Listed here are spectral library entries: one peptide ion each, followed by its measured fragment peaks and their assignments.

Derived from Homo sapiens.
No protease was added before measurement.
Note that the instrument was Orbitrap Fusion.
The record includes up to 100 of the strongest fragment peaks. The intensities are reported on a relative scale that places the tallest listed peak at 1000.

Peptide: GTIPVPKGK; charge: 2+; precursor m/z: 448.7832
(110.072 18)|(113.071 15)|(129.103 140) (y1-H2O)|(141.066 51) (b2-H2O)|(147.113 11) (y1)|
(158.060 11)|(159.077 32) (b2)|(169.134 147) (int(PV-CO))|(175.119 20)|(186.124 16) (y2-H2O)|
(197.129 63) (int(PV))|(204.135 127) (y2)|(226.155 273) (int(PK))|(254.150 55) (b3-H2O)|(261.155 32)|
(283.177 40) (int(PKG))|(301.188 54)|(313.206 42) (y6^2)|(314.219 20) (y3-H2O)|(317.175 10)|
(325.188 16)|(332.230 79) (y3)|(339.113 11)|(369.225 50)|(394.246 15)|
(411.273 89) (y4-H2O)|(429.283 1000) (y4)|(468.294 13)|(479.299 19) (int(PVPKG))|(497.309 16)|
(510.341 11)|(528.351 74) (y5)|(583.339 25)|(625.405 343) (y6)|(680.393 10)|
(721.046 13)|(722.296 11)|(723.047 16)|(737.414 19)|(738.488 16) (y7)
Probability: 0.99

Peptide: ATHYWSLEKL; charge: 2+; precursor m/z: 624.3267
(100.076 31)|(102.055 49) (E immonium)|(102.431 28)|(107.863 26)|(108.467 28)|
(110.071 424) (H immonium)|(114.992 30)|(126.849 34)|(127.842 31)|(129.103 1000)|
(132.102 87) (y1)|(133.086 34)|(134.526 72)|(134.534 50)|(135.967 37)|
(136.076 189) (Y immonium)|(144.506 38)|(147.113 81)|(153.060 38)|(153.553 39)|
(159.092 53) (W immonium)|(159.113 57)|(169.098 41)|(169.134 43)|(172.162 38)|
(173.093 117) (b2)|(173.128 97)|(173.445 949)|(174.056 44)|(185.166 64)|
(191.520 47)|(195.114 45)|(197.129 58)|(201.088 167)|(201.124 103)|
(204.941 43)|(225.044 109)|(225.831 46)|(239.096 53)|(239.155 305)|
(240.135 281)|(243.171 72) (y2-NH3)|(248.114 51)|(251.151 57)|(260.198 105) (y2)|
(262.128 49)|(266.126 57)|(279.198 54)|(310.151 360) (b3)|(316.282 61)|
(316.311 112)|(316.334 76)|(341.219 236)|(360.730 382)|(410.945 60)|
(418.248 73)|(421.061 66)|(421.147 102)|(445.222 91) (a4)|(473.216 297) (b4)|
(477.286 65)|(486.289 76)|(487.208 67) (int(HYW))|(524.320 102)|(538.284 91) (y8^2)|
(542.830 500)|(589.357 84) (y5)|(593.310 119)|(602.318 84)|(650.401 104)|
(659.298 104) (b5)|(703.430 109)|(728.316 105) (b6-H2O)|(746.328 143) (b6)|(775.439 102) (y6)|
(803.065 78)|(816.374 122)|(818.457 124)|(859.413 131) (b7)|(878.589 138)|
(878.704 158)|(931.543 147)|(938.503 161) (y7)|(1209.693 103)
Probability: 0.99

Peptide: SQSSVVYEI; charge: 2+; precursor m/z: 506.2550
(101.021 24)|(101.071 56) (Q immonium)|(102.055 286) (E immonium)|(105.066 131)|(110.071 70)|
(119.049 23)|(120.081 42)|(129.066 35)|(129.102 105)|(130.087 23)|
(132.102 551) (y1)|(133.086 99)|(136.076 1000) (Y immonium)|(145.050 55)|(147.044 24)|
(147.113 54)|(159.113 41) (int(SV-CO))|(173.438 35)|(173.447 39)|(181.061 106)|
(187.108 85) (int(SV))|(197.129 489)|(198.087 62) (b2-H2O)|(199.072 73) (b2-NH3)|(199.144 30) (int(VV))|
(202.086 30)|(215.139 56)|(216.098 484) (b2)|(225.124 27)|(235.145 131) (int(VY-CO))|
(238.119 30)|(243.134 616) (y2-H2O)|(256.130 330) (int(SSV-H2O))|(261.145 28) (y2)|(263.139 125) (int(VY))|
(265.119 339) (int(YE-CO))|(267.108 32)|(268.092 57)|(268.166 70) (int(SVV-H2O))|(270.146 22)|
(274.140 172) (int(SSV))|(276.087 50)|(285.120 138) (b3-H2O)|(286.103 28) (b3-NH3)|(286.176 37) (int(SVV))|
(293.114 370) (int(YE))|(297.157 26)|(300.061 22)|(303.130 192) (b3)|(315.166 74)|
(315.206 26)|(315.232 25)|(319.104 25)|(325.151 21)|(336.132 26)|
(337.115 63)|(341.220 38)|(343.162 23)|(354.141 236)|(355.125 51)|
(355.198 78)|(357.178 56)|(367.162 84)|(372.152 247) (b4-H2O)|(373.208 138) (int(SSVV))|
(379.162 29)|(380.145 24)|(384.188 73)|(385.172 66)|(390.162 31) (b4)|
(392.182 50) (int(VYE))|(402.198 30) (int(QSSV))|(408.188 33)|(419.700 25)|(419.758 22)|
(426.201 67)|(436.184 88)|(443.226 90)|(444.210 26)|(453.210 245)|
(454.194 84)|(461.236 61) (a5)|(471.220 435) (b5-H2O)|(489.231 133) (b5)|(500.249 23)|
(525.269 57)|(542.293 29)|(543.280 35)|(552.279 130)|(553.264 32)|
(553.309 30)|(560.304 22) (a6)|(570.292 149) (b6-H2O)|(588.299 96) (b6)|(589.263 30)|
(601.111 30)|(634.282 38)|(746.913 22)|(875.595 34)|(875.702 34)
Probability: 0.99

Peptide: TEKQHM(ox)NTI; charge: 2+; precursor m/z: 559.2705
(100.076 31)|(102.055 37) (E immonium)|(110.071 113) (H immonium)|(111.493 35)|(129.103 668)|
(132.102 76) (y1)|(134.839 38)|(140.071 126)|(145.097 201)|(148.006 44)|
(159.950 44)|(167.118 48)|(168.065 69)|(171.076 60)|(172.661 48)|
(173.092 115)|(173.442 607)|(184.297 53)|(185.093 90)|(188.103 81)|
(198.089 85)|(203.103 1000) (a2)|(216.098 96)|(231.098 446) (b2)|(233.150 198) (y2)|
(240.661 58)|(262.086 125)|(290.298 72)|(300.554 75)|(316.934 72)|
(316.985 113)|(317.011 112)|(317.034 77)|(329.182 75) (y3-H2O)|(335.141 124)|
(363.926 74)|(386.179 120) (b6^2)|(411.199 85)|(422.044 147)|(422.081 154)|
(443.198 160) (b7^2)|(447.726 84)|(452.721 116)|(479.726 158)|(487.254 112) (b4)|
(518.758 114)|(527.269 162) (p-CH4SO^2)|(550.267 92) (p-H2O^2)|(564.438 95)|(567.288 98) (y5-CH4SO)|
(596.318 185) (a5)|(624.312 311) (b5)|(631.289 284) (y5)|(677.342 136)|(707.352 98) (b6-CH4SO)|
(738.329 137)|(756.344 164)|(823.442 356) (y7-CH4SO)|(872.737 131)|(887.443 303) (y7)|
(1117.534 370) (p)
Probability: 0.99